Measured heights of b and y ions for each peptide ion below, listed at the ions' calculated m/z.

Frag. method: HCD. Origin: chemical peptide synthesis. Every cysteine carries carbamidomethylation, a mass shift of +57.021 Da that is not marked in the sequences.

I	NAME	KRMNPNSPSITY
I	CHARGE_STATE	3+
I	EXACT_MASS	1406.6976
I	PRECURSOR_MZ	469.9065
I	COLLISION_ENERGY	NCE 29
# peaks
(1125.583 1) b10
(1012.499 4) b9
(828.414 5) b7
(741.382 3) b6
(627.340 1) b5
(613.819 15) b11^2
(580.298 1) y5
(563.295 25) b10^2
(530.287 6) b4
(506.753 32) b9^2
(463.237 5) b8^2
(416.244 1) b3
(414.711 7) b7^2
(371.195 1) b6^2
(314.173 1) b5^2
(285.203 1) b2
(283.129 35) y2
(265.647 1) b4^2
(182.081 100) y1

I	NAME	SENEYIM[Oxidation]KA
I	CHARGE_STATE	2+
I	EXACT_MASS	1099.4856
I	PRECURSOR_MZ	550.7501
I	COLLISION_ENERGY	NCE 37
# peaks
(884.418 21) y7
(770.375 10) y6
(641.333 38) y5
(478.269 52) y4
(460.167 17) b4
(365.185 100) y3
(331.125 19) b3
(218.150 81) y2
(217.082 99) b2

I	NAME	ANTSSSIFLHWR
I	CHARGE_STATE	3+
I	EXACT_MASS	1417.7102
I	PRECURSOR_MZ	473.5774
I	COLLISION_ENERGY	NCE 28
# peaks
(1132.590 9) y9
(1045.558 21) y8
(958.526 17) y7
(871.494 21) y6
(758.410 100) y5
(674.344 8) y11^2
(622.807 9) b11^2
(617.322 59) y10^2
(611.341 66) y4
(566.799 62) y9^2
(523.283 77) y8^2
(498.257 82) y3
(479.767 31) y7^2
(436.250 17) y6^2
(379.708 31) y5^2
(361.198 47) y2
(306.174 8) y4^2
(287.135 10) b3
(249.632 14) y3^2
(186.087 53) b2
(175.119 20) y1

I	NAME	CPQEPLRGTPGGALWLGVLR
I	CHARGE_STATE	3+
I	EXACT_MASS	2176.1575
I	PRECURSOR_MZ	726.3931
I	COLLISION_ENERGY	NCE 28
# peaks
(1434.716 6) b14
(1321.632 4) b13
(1138.673 21) y11
(1039.499 16) b9
(1009.071 9) y19^2
(984.599 5) y9
(960.544 41) y18^2
(938.451 3) b8
(927.577 3) y8
(896.515 38) y17^2
(867.443 4) b16^2
(856.540 14) y7
(831.994 100) y16^2
(810.901 9) b15^2
(743.456 50) y6
(717.862 25) b14^2
(661.320 20) b13^2
(625.801 5) b12^2
(597.290 4) b11^2
(569.840 40) y11^2
(557.377 43) y5
(520.253 31) b9^2
(515.192 26) b4
(444.293 46) y4
(441.219 2) b7^2
(428.774 2) y7^2
(387.271 2) y3
(386.149 22) b3
(372.232 7) y6^2
(288.203 3) y2
(258.091 14) b2
(175.119 8) y1